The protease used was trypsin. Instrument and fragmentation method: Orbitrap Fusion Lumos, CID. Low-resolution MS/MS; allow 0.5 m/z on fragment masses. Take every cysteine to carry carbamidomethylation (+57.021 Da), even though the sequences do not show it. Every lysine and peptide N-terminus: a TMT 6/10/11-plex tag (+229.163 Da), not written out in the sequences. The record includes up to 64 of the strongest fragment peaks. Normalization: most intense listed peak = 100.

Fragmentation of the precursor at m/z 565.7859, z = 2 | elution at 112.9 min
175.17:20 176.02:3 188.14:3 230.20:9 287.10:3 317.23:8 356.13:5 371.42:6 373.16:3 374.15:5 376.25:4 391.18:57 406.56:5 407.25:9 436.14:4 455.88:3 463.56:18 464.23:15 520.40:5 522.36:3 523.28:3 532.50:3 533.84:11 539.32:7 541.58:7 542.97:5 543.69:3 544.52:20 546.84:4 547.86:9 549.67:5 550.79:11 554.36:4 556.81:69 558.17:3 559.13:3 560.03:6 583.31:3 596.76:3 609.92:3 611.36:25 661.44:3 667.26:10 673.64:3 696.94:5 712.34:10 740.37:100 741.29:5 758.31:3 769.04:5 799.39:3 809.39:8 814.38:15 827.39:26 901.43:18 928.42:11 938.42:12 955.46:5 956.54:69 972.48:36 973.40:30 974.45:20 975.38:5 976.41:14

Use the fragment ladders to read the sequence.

The precursor m/z of 565.7859 at charge 2+ translates to a neutral mass of 1129.557 Da.

Stepping through the y ions from the C-terminus, beginning from water plus a proton (19.018):
y1 175.17: +156.15 = R
y3 391.18: +216.01 = maybe D + T, or E + S; order not shown
y5 667.26: +276.08 = maybe E + F, or E + M(+15.99), or L/I + Y; order not shown
y6 814.38: +147.12 = F
What remains between the final y ion and the whole peptide (MH+)? 316.18 = S with the terminal +229.16

b-ion series, N-terminus onward, starting at 1.007 (a proton):
b1 317.23: +316.22 = S with the terminal +229.16
b2 464.23: +147.00 = F
b3 611.36: +147.13 = F
b4 740.37: +129.01 = E
b5 827.39: +87.02 = S
b6 956.54: +129.15 = E
From the last b ion to the whole peptide (MH+ - H2O): 156.01 = R

Peptide match SFFESER; calc. mass 1129.561 Da.

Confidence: 99%
Interpreted peaks: b4 = 740.37, b6 = 956.54, precursor-H2O^2 = 556.81, y3 = 391.18, b5 = 827.39, b3 = 611.36, y1 = 175.17, y6 = 814.38, b2 = 464.23, b6-H2O = 938.42, a6 = 928.42, a4 = 712.34, y5 = 667.26, b1 = 317.23, b5-H2O = 809.39, y3-NH3 = 374.15, b4+i = 741.29, y2-NH3 = 287.10, a3 = 583.31, y3-H2O = 373.16, a5 = 799.39